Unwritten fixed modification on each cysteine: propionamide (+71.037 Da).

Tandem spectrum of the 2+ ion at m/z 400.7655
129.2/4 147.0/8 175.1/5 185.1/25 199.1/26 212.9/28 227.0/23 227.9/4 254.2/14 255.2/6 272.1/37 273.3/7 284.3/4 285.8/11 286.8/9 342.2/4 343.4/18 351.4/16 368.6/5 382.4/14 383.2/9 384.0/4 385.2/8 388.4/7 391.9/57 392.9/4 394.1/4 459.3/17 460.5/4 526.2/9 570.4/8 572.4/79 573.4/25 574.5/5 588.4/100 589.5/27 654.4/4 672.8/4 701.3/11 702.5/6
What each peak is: 147.0 is y1, 185.1 is a2, 212.9 is b2, 285.8 is y5-H2O++, 351.4 is y6++, 385.2 is a4, 388.4 is y3, 391.9 is p-H2O++, 459.3 is y4, 460.5 is y4 13C, 526.2 is b5, 588.4 is y5, 589.5 is y5 13C, 654.4 is b6, 701.3 is y6, 702.5 is y6 13C
Possible peptides:
1. VLEAIKK (highly likely)
Mods: none; Chemical formula: C37H69N9O10; Monoisotopic mass: 799.5167 Da; Precursor mass error: -0.4 ppm; Intensity explained: 51%; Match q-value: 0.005; Residues whose order the peaks leave open: none

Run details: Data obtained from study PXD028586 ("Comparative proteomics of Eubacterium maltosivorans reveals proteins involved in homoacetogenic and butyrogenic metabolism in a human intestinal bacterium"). Species of origin: Eubacterium maltosivorans. Sample conditions: material: cells; time: late exponential phase. Cleavage enzyme: trypsin. Spectra were recorded on LTQ Orbitrap using CID fragmentation. Fragment tolerance: 0.5 m/z.